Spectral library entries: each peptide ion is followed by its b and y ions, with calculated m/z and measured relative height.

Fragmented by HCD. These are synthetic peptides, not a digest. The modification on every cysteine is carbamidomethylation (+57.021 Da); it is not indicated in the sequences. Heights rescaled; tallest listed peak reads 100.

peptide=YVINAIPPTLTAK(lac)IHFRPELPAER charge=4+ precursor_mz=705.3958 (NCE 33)
175.119 [9] y(1)
263.139 [20] b(2)
375.199 [1] y(3)
376.223 [3] b(3)
472.251 [2] y(4)
484.270 [1] y(8)^2
490.266 [1] b(4)
557.804 [3] y(9)^2
561.303 [10] b(5)
579.653 [2] y(14)^3
585.336 [3] y(5)
617.348 [1] y(15)^3
626.333 [5] y(10)^2
651.030 [1] y(16)^3
674.387 [3] b(6)
682.875 [5] y(11)^2
683.381 [20] y(17)^3
715.732 [100] y(18)^3
782.933 [6] y(12)^2
811.431 [4] y(7)
818.452 [10] y(13)^2
868.976 [25] y(14)^2
925.518 [13] y(15)^2
926.522 [7] b(16)^2
967.532 [4] y(8)
976.042 [13] y(16)^2
1004.573 [1] b(17)^2
1024.568 [31] y(17)^2
1073.094 [48] y(18)^2
1129.636 [1] y(19)^2
1165.155 [1] y(20)^2

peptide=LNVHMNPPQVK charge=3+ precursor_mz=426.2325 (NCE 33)
147.113 [36] y(1)
228.134 [14] b(2)
246.181 [18] y(2)
284.676 [9] y(5)^2
374.240 [4] y(3)
464.262 [6] b(4)
471.293 [42] y(4)
475.747 [25] y(8)^2
568.345 [100] y(5)
582.303 [4] y(10)^2
595.302 [6] b(5)
682.388 [20] y(6)
709.345 [8] b(6)
813.429 [28] y(7)
950.488 [11] y(8)

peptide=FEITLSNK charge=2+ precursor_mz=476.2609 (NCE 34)
147.113 [29] y(1)
261.156 [66] y(2)
277.118 [100] b(2)
348.188 [72] y(3)
461.272 [36] y(4)
562.320 [73] y(5)
604.334 [3] b(5)
675.404 [87] y(6)
804.446 [26] y(7)

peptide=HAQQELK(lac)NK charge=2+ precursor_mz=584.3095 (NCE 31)
147.113 [30] y(1)
209.103 [100] b(2)
261.156 [43] y(2)
297.635 [1] b(5)^2
416.232 [1] y(6)^2
454.235 [14] b(7)^2
461.272 [24] y(3)
465.220 [6] b(4)
480.261 [1] y(7)^2
574.356 [14] y(4)
594.263 [17] b(5)
703.398 [7] y(5)
707.347 [26] b(6)
831.457 [10] y(6)
907.463 [27] b(7)
959.516 [30] y(7)
1021.506 [5] b(8)
1030.553 [39] y(8)

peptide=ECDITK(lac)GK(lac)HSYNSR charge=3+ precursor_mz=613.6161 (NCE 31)
175.119 [12] y(1)
262.151 [7] y(2)
376.194 [12] y(3)
382.178 [13] y(6)^2
438.692 [1] b(7)^2
482.236 [8] y(7)^2
510.746 [37] y(8)^2
539.257 [11] y(4)
610.805 [55] y(9)^2
626.289 [34] y(5)
661.328 [100] y(10)^2
717.870 [21] y(11)^2
732.327 [1] b(11)^2
763.348 [25] y(6)
775.384 [41] y(12)^2
963.464 [6] y(7)
1020.486 [30] y(8)
1220.602 [3] y(9)
1321.650 [2] y(10)

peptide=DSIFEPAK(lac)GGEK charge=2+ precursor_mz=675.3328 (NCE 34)
147.113 [5] y(1)
203.066 [8] b(2)
316.150 [17] b(3)
333.177 [1] y(3)
379.706 [11] y(7)^2
390.198 [20] y(4)
463.219 [5] b(4)
590.314 [14] y(5)
661.352 [6] y(6)
758.404 [100] y(7)
887.447 [21] y(8)
1034.515 [38] y(9)
1147.599 [2] y(10)

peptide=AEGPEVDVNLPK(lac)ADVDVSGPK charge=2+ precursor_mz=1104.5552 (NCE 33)
147.113 [3] y(1)
244.166 [3] y(2)
301.187 [7] y(3)
355.161 [3] b(4)
388.219 [13] y(4)
484.204 [6] b(5)
487.287 [17] y(5)
583.272 [5] b(6)
592.812 [3] y(11)^2
602.314 [11] y(6)
701.383 [14] y(7)
797.368 [3] b(8)
816.410 [9] y(8)
887.447 [14] y(9)
911.411 [3] b(9)
1024.495 [6] b(10)
1087.563 [6] y(10)
1184.616 [100] y(11)
1297.700 [18] y(12)
1411.743 [26] y(13)
1510.811 [8] y(14)
1625.838 [17] y(15)
1724.906 [3] y(16)

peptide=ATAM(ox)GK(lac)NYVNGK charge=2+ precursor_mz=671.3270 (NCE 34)
147.113 [17] y(1)
173.092 [18] b(2)
204.134 [49] y(2)
244.129 [13] b(3)
318.177 [92] y(3)
391.165 [8] b(4)
417.246 [35] y(4)
448.186 [3] b(5)
549.766 [12] y(9)^2
580.309 [27] y(5)
585.285 [6] y(10)^2
648.302 [4] b(6)
694.352 [48] y(6)
762.345 [4] b(7)
894.468 [18] y(7)
925.408 [5] b(8)
951.489 [100] y(8)
1098.525 [21] y(9)
1169.562 [13] y(10)

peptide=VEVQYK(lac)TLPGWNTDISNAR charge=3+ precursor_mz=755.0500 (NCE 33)
175.119 [41] y(1)
229.118 [23] b(2)
246.156 [14] y(2)
328.187 [5] b(3)
360.199 [6] y(3)
447.231 [19] y(4)
456.245 [5] b(4)
517.282 [4] b(8)^2
560.315 [34] y(5)
615.797 [27] y(11)^2
619.309 [8] b(5)
672.339 [3] y(12)^2
675.342 [20] y(6)
776.390 [36] y(7)
890.433 [43] y(8)
920.472 [4] b(7)
1033.556 [100] b(8)
1076.512 [8] y(9)
1133.533 [14] y(10)
1230.586 [42] y(11)

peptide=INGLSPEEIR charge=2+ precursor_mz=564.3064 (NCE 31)
175.119 [93] y(1)
228.134 [42] b(2)
285.156 [77] b(3)
288.203 [39] y(2)
322.174 [16] y(5)^2
365.690 [6] y(6)^2
417.246 [12] y(3)
450.743 [1] y(8)^2
507.764 [1] y(9)^2
546.288 [32] y(4)
643.341 [95] y(5)
730.373 [100] y(6)
843.457 [17] y(7)
900.479 [68] y(8)
1014.521 [46] y(9)

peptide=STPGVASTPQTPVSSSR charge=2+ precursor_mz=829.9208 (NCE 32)
175.119 [28] y(1)
189.087 [5] b(2)
262.151 [15] y(2)
286.140 [4] b(3)
343.161 [18] b(4)
349.183 [3] y(3)
436.215 [6] y(4)
479.751 [22] y(9)^2
513.267 [14] b(6)
530.275 [8] y(10)^2
632.336 [28] y(6)
701.346 [14] b(8)
735.881 [53] y(15)^2
786.405 [2] y(16)^2
958.495 [100] y(9)
1059.543 [20] y(10)
1146.575 [48] y(11)
1217.612 [50] y(12)
1316.680 [1] y(13)
1373.702 [1] y(14)
1470.755 [11] y(15)

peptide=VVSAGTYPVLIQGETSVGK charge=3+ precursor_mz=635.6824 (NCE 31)
147.113 [100] y(1)
199.144 [26] b(2)
204.134 [38] y(2)
246.145 [13] y(5)^2
303.203 [8] y(3)
357.213 [45] b(4)
390.235 [28] y(4)
414.235 [28] b(5)
459.748 [2] y(9)^2
491.282 [15] y(5)
516.290 [21] y(10)^2
614.351 [18] y(12)^2
677.346 [61] y(7)
678.346 [68] b(7)
805.405 [38] y(8)
810.436 [5] y(16)^2
853.952 [6] y(17)^2
874.467 [21] b(9)
918.489 [42] y(9)
987.551 [10] b(10)
1130.642 [4] y(11)
1227.694 [6] y(12)
1228.694 [19] b(12)